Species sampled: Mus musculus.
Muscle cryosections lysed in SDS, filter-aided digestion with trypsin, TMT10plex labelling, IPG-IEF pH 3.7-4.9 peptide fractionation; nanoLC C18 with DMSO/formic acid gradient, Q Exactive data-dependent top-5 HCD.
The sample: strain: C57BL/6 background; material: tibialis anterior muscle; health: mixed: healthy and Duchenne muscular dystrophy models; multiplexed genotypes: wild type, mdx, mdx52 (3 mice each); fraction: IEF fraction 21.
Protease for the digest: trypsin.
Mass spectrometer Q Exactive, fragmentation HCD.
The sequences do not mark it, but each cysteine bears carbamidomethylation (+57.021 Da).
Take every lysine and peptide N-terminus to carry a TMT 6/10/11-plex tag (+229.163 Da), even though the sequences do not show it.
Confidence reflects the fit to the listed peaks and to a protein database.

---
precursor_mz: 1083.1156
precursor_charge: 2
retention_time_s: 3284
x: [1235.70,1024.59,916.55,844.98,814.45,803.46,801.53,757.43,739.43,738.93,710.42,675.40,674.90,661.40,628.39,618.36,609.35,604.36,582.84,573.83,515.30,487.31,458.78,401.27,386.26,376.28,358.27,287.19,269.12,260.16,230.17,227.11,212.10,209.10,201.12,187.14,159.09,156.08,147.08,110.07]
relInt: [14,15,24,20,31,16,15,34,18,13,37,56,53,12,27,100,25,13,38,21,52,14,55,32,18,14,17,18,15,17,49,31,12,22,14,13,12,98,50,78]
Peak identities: 147.08 is y1 +Q; 260.16 is y2 +L; 801.53 is b3 +KVD; 916.55 is b4 +D; 1235.70 is b7 +FTA; 674.90 is b8++ +L; 710.42 is b9++ +A; 738.93 is b10++ +G; 230.17 is tag ion; 675.40 is b8++ isotope; 739.43 is b10++ isotope
Leading candidate: KVDDFTALAGQTVTLQ (firm, 99%)
PTMs: only the fixed ones
Theoretical neutral mass: 2164.2145 Da
Protein's organism: Mus musculus
Peptide ends: one end was not made by the enzyme